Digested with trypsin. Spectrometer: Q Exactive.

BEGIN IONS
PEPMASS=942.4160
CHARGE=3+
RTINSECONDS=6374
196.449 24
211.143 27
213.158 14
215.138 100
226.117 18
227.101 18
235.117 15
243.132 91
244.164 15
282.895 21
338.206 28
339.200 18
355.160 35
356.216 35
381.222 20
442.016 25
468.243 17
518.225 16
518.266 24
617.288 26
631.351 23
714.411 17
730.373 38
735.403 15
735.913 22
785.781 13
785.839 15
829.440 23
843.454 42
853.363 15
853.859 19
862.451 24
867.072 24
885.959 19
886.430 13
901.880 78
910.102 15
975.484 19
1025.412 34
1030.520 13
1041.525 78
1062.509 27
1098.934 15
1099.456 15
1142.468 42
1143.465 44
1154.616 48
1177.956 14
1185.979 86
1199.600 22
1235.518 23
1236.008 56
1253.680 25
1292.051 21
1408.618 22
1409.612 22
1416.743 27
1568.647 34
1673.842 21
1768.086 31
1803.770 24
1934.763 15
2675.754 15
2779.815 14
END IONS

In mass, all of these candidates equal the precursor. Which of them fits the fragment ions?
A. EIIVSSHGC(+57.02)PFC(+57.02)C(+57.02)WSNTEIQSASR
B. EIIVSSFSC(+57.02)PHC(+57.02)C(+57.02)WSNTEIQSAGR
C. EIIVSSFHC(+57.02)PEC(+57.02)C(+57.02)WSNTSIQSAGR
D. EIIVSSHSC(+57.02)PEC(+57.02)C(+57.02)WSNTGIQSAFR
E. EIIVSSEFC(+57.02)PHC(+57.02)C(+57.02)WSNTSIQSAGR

B, EIIVSSFSC(+57.02)PHC(+57.02)C(+57.02)WSNTEIQSAGR. How many b and y ions match? 8 for A, 16 for B, 10 for C, 7 for D and 9 for E.

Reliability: 99%
Annotated peaks:
ion	m/z
y5	518.266
y6	631.351
y9	975.484
y10	1062.509
y12	1408.618
y13	1568.647
y14++	853.363
y15++	901.880
y17++	1025.412
y18++	1098.934
y19++	1142.468
y20++	1185.979
y21++	1235.518
y22++	1292.051
b2	243.132
b3	356.216
b3-H2O	338.206
a2	215.138
y14++ isotope	853.859
y12 isotope	1409.612